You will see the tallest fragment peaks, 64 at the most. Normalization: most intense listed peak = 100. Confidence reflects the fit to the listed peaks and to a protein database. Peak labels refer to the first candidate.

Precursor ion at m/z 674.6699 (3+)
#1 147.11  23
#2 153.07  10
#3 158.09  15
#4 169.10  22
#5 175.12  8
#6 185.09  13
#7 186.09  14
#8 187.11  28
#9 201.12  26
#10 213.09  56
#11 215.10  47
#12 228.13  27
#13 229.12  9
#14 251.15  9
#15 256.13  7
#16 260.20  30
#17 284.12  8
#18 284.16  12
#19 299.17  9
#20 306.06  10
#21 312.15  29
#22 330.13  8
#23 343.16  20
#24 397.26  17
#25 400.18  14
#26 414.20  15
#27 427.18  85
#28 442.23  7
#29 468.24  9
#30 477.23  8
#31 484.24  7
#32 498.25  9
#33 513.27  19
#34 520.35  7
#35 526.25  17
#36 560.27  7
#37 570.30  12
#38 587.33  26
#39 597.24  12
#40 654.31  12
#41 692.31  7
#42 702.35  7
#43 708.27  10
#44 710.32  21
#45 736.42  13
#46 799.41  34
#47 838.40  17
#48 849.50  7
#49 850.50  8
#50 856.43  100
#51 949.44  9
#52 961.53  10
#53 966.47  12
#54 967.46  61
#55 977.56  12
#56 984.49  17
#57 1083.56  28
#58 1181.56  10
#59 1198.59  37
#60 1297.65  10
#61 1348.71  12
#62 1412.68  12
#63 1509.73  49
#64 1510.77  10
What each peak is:
147.11 → y1
158.09 → int NA-CO
169.10 → int AP
185.09 → int PD-CO
186.09 → int NA
187.11 → a2
201.12 → int DI-CO
213.09 → int PD
215.10 → b2
228.13 → int IN
229.12 → int DI
251.15 → int HL
260.20 → y2
284.12 → int APD
299.17 → int INA
312.15 → int PDV
330.13 → int DVD
343.16 → int DIN
397.26 → y3
414.20 → int DINA
427.18 → int PDVD
442.23 → b4
484.24 → y8-NH3++
513.27 → b5
526.25 → int PDVDV
570.30 → y4-NH3
587.33 → y4
654.31 → int PDVDVQ
702.35 → y5
799.41 → y6
856.43 → y7
966.47 → y8-H2O
967.46 → y8-NH3
984.49 → y8
1083.56 → y9
1181.56 → y10-NH3
1198.59 → y10
1297.65 → y11
1412.68 → y12
1509.73 → y13
Sequence: VDINAPDVDVQGPDW[+3.9949]HLK
Reliability: highly likely
Precursor mass error: +1.2 ppm | Intensity explained: 80% | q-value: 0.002 | From protein: Neuroblast differentiation-associated protein AHNAK (AHNAK, Q09666) | Organism: Homo sapiens

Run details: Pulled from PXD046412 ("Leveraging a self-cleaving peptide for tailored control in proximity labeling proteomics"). Sample species: Homo sapiens. The sample: material: cells; extract: streptavidin pull-down of biotinylated proteins. Cleaved with trypsin. Measured on Q Exactive HF. The software merged each recognised isotope cluster into one peak at charge 1.